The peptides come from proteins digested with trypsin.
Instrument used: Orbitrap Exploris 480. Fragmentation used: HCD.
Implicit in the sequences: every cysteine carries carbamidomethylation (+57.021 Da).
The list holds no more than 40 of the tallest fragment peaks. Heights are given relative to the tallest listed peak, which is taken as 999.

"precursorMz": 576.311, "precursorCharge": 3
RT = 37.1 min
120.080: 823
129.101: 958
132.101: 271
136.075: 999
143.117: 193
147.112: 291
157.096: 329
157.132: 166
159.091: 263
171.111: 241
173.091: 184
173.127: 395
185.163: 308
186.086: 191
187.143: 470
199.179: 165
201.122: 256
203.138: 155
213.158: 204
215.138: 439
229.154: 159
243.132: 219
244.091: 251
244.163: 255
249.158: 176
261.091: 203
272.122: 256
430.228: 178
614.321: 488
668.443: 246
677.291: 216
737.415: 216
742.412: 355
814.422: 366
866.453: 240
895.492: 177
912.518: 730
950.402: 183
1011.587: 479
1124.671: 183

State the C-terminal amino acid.
Residue: asparagine (N).

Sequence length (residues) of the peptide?
The peptide is 16 residues long.

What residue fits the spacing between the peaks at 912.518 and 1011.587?
Between the peaks lies a gap of 99.069, matching valine (V), for which the residue mass is 99.068.

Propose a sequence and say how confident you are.
VGDAMEIVGIKPDRLN, confident, 99%

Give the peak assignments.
[(614.321, "y5"), (742.412, "y6"), (912.518, "y8"), (1011.587, "y9"), (1124.671, "y10"), (814.422, "y15^2"), (157.096, "b2"), (272.122, "b3"), (895.492, "y8-NH3"), (129.101, "a2"), (244.091, "internal GDA")]

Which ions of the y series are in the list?
y5, y6, y8, y9, y10 and y15.